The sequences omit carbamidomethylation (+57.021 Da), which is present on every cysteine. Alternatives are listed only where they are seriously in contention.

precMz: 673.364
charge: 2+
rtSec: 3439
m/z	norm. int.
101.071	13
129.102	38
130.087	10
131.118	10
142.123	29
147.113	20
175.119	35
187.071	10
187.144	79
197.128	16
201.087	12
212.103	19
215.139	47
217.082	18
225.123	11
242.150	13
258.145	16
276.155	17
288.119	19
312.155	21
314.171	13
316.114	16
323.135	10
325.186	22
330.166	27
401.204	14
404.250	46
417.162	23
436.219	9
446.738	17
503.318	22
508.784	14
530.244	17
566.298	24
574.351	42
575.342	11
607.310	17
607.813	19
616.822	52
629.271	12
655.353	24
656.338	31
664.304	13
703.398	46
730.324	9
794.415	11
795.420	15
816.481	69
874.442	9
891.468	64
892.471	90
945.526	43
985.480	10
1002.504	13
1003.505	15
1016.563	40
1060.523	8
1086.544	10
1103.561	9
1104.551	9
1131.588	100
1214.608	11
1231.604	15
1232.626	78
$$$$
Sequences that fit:
  ITDAELEAVKEK [99%]
Molecular formula: C58H100N14O22; Matched intensity: 63%; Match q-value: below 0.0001; From protein: Solute carrier family 12 member 1 (Slc12a1, P55014); Protein's organism: Mus musculus; Stretches of unproven order: none
Fragment annotation:
* 1131.588 = y10
* 187.144 = a2
* 1232.626 = y11
* 816.481 = y7
* 616.822 = y11++
* 215.139 = b2
* 703.398 = y6
* 404.250 = y3
* 945.526 = y8
* 574.351 = y5
* 1016.563 = y9
* 129.102 = y1-H2O
* 330.166 = b3
* 566.298 = y10++
* 417.162 = int TDAE
* 503.318 = y4
* 312.155 = b3-H2O
* 147.113 = y1
* 607.813 = y11-H2O++
* 288.119 = int TDA
* 217.082 = int TD
* 530.244 = b5
* 276.155 = y2
* 316.114 = int DAE
* 197.128 = b2-H2O
* 258.145 = y2-H2O
* 401.204 = b4
* 508.784 = y9++
* 314.171 = int AEL
* 201.087 = int AE
* 130.087 = y1-NH3
* 187.071 = int DA

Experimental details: The sample comes from Mus musculus. Experimental condition: genotype: wild type; material: kidney; extract: integral membrane fraction (carbonate-extracted); time: adult. Digestion protease: trypsin.